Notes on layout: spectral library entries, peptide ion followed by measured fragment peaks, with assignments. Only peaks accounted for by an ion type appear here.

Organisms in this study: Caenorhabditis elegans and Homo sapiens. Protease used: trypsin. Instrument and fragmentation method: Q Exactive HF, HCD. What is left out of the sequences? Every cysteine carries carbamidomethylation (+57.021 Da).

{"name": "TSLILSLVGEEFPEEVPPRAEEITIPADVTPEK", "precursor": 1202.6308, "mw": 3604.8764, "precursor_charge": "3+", "peak_list": {"276.154": [7, "y2"], "284.124": [9, "internal PAD"], "284.159": [51, "b3-H2O"], "296.196": [14, "internal SLI-H2O"], "302.170": [31, "b3"], "314.206": [12, "internal SLI"], "355.196": [12, "y3-H2O"], "373.207": [100, "y3"], "387.258": [14, "a4"], "397.243": [12, "b4-H2O"], "415.254": [24, "b4"], "427.288": [8, "internal SLIL"], "455.213": [9, "internal PEEV"], "474.253": [32, "y4"], "510.326": [9, "b5-H2O"], "528.331": [7, "b5"], "573.322": [28, "y5"], "597.358": [39, "b6-H2O"], "615.370": [7, "b6"], "688.350": [8, "y6"], "710.444": [15, "b7-H2O"], "856.438": [92, "y8"], "931.995": [33, "y17++"], "1159.105": [26, "y21++"], "1232.627": [14, "y22++"], "1297.146": [10, "y23++"], "1390.180": [53, "y25++"], "1539.774": [12, "y28++"], "1540.271": [29, "y28++ 13C"], "1608.820": [7, "b30-NH3++"], "1862.986": [13, "y17"]}}
Match probability: 0.99

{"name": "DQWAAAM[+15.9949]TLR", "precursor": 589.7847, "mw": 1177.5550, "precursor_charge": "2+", "peak_list": {"84.044": [8, "imm(Q-NH3)"], "86.096": [100, "imm(L/I)"], "88.039": [9, "a1"], "101.071": [5, "imm(Q)"], "104.053": [5, "imm(M)"], "159.091": [19, "imm(W)"], "175.119": [22, "y1"], "226.082": [6, "b2-H2O"], "227.066": [13, "b2-NH3"], "244.093": [29, "b2"], "430.171": [5, "b3"], "607.320": [6, "y5"], "614.356": [13, "y6-CH4SO"], "678.357": [10, "y6"], "685.400": [15, "y7-CH4SO"], "871.476": [13, "y8-CH4SO"], "935.481": [6, "y8"]}}
Match probability: 0.99

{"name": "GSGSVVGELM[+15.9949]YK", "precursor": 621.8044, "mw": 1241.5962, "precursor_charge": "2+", "peak_list": {"86.096": [53, "imm(L/I)"], "102.055": [10, "imm(E)"], "117.065": [14, "a2"], "127.050": [13, "b2-H2O"], "129.102": [27, "y1-H2O"], "136.076": [100, "imm(Y)"], "145.060": [42, "b2"], "147.112": [24, "y1"], "159.112": [17, "internal SV-CO"], "184.071": [29, "b3-H2O"], "187.071": [9, "internal GE"], "187.107": [11, "internal SV"], "226.118": [28, "internal GSV-H2O"], "244.129": [14, "internal GSV"], "261.120": [15, "a4"], "271.104": [49, "b4-H2O"], "286.139": [8, "internal VGE"], "289.114": [21, "b4"], "300.155": [12, "internal GEL"], "310.176": [25, "y2"], "360.188": [14, "a5"], "370.172": [29, "b5-H2O"], "388.181": [10, "b5"], "393.212": [21, "y3-CH4SO"], "447.188": [9, "internal GELM[+15.9949]"], "457.209": [20, "y3"], "506.297": [14, "y4-CH4SO"], "570.294": [17, "y4"], "635.338": [8, "y5-CH4SO"], "692.361": [54, "y6-CH4SO"], "756.357": [78, "y6"], "791.429": [53, "y7-CH4SO"], "855.427": [56, "y7"], "890.496": [10, "y8-CH4SO"], "954.490": [8, "y8"]}}
Match probability: 0.99

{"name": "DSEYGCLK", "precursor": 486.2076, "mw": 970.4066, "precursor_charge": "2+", "peak_list": {"84.044": [20, "imm(E-H2O)"], "84.081": [22, "imm(K-NH3)"], "86.096": [100, "imm(L/I)"], "88.039": [15, "a1"], "102.055": [45, "imm(E)"], "129.102": [31, "y1-H2O"], "130.086": [11, "y1-NH3"], "133.043": [14, "imm(C(cam))"], "136.075": [70, "imm(Y)"], "147.113": [46, "y1"], "175.071": [45, "a2"], "185.055": [21, "b2-H2O"], "189.088": [7, "internal SE-CO"], "199.071": [12, "internal SE-H2O"], "203.066": [17, "b2"], "217.081": [5, "internal SE"], "218.059": [11, "internal GC"], "242.185": [10, "y2-H2O"], "260.196": [74, "y2"], "314.098": [14, "b3-H2O"], "381.123": [16, "internal YGC"], "420.225": [6, "y3"], "477.247": [35, "y4"], "640.311": [30, "y5"], "751.348": [5, "y6-H2O"], "769.358": [6, "y6"]}}
Match probability: 0.99